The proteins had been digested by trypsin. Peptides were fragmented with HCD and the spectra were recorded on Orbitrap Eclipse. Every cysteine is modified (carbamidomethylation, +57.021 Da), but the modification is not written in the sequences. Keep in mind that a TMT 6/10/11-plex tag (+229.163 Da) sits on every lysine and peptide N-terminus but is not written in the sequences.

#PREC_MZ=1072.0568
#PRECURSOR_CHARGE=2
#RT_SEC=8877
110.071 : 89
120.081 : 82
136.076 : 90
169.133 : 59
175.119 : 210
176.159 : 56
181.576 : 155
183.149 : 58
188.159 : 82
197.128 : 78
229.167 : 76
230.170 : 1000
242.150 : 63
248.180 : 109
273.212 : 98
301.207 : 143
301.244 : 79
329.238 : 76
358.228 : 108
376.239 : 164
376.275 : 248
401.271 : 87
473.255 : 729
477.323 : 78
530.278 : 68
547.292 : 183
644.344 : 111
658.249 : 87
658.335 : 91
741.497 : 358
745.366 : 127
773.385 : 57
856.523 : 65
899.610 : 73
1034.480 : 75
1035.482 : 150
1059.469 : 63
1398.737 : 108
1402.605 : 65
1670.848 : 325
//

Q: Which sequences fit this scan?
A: AGN[Deamidated]GQSPCGVEDVLQLLR
P(correct): 99%

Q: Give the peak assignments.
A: 175.119 is y1 | 230.170 is intact tag | 242.150 is LQ internal | 273.212 is a1 | 301.207 is b1 | 358.228 is b2 | 473.255 is b3 | 530.278 is b4 | 658.249 is PCGVED internal | 658.335 is b5 | 741.497 is y6 | 745.366 is b6 | 856.523 is y7 | 1059.469 is b9 | 1398.737 is y12 | 1402.605 is b12 | 1670.848 is y15

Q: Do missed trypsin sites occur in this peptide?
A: There are none.

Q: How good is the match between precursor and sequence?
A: Computed m/z 1072.0544, giving +2.3 ppm error.